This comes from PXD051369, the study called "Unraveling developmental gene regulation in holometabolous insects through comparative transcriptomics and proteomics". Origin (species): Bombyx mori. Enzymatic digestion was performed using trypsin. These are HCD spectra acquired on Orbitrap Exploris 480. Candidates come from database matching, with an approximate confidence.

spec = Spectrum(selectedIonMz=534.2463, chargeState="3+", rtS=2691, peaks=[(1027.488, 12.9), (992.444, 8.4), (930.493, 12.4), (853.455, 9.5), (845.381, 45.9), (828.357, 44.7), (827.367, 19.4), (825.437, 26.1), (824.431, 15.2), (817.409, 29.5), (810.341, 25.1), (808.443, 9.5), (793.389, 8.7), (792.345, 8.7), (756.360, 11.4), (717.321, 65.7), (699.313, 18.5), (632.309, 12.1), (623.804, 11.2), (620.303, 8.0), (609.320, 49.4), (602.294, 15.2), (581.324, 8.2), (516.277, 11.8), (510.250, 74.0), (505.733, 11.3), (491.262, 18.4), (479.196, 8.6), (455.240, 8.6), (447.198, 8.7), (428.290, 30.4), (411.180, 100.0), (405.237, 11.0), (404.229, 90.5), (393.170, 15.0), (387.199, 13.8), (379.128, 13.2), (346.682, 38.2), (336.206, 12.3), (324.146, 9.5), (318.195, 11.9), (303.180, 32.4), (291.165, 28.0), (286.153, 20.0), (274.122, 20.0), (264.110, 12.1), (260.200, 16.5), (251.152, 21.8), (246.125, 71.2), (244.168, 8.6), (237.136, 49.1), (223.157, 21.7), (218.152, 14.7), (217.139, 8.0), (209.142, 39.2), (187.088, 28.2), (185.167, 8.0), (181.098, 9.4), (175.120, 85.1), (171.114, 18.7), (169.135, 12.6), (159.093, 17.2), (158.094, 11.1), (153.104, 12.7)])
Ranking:
  SWHVVM(+15.99)QD(-18.01)ESTQR: 0.80
  SWHVVM(+15.99)QDE(-18.01)STQR: 0.10
Positional isomers that this scan does not fully resolve.
Fragment ions, taking the likeliest candidate: 158.094 [y(1)-NH3]; 159.093 [imm W]; 175.120 [y(1)]; 209.142 [internal HV-CO]; 237.136 [internal HV]; 246.125 [a(2)]; 274.122 [b(2)]; 286.153 [y(2)-NH3]; 303.180 [y(2)]; 324.146 [internal WH]; 336.206 [internal HVV]; 387.199 [y(3)-NH3]; 393.170 [b(3)-H2O]; 404.229 [y(3)]; 411.180 [b(3)]; 491.262 [y(4)]; 510.250 [b(4)]; 581.324 [a(5)]; 602.294 [y(5)-H2O]; 609.320 [b(5)]; 620.303 [y(5)]; 699.313 [y(6)-H2O]; 717.321 [y(6)]; 756.360 [b(6)]; 827.367 [y(7)-H2O]; 828.357 [y(7)-NH3]; 845.381 [y(7)]; 1027.488 [y(9)-CH4SO]